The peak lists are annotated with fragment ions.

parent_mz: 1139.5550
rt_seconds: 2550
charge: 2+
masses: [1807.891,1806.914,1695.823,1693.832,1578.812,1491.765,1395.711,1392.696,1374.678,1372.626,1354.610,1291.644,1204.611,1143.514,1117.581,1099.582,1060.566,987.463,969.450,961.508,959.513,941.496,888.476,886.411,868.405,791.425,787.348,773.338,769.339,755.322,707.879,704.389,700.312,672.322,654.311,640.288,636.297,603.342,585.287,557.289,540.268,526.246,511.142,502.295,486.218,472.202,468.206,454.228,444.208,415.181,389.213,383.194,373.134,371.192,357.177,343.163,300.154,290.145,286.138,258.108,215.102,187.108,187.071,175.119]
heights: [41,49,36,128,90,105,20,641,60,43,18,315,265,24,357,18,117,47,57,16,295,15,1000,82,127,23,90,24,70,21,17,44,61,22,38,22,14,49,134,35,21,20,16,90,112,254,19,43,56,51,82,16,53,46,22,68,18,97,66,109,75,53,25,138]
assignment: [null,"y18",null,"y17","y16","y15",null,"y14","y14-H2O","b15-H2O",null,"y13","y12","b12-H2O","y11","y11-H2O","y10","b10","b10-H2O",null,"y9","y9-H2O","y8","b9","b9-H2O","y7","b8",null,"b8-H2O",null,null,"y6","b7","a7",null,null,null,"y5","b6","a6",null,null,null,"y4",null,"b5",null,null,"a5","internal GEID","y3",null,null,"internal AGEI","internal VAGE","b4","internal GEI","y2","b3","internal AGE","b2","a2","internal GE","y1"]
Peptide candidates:
1. DVAGEIDSVTSSGTAPSTTLVDR [0.99]
Mass error: -0.8 ppm; Explained intensity: 91%; Cleavages seen: 21 of 22; Species: Homo sapiens; Order not fixed by the main ion series: D1-V2

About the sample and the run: The material is from Homo sapiens. The fragmentation method was HCD.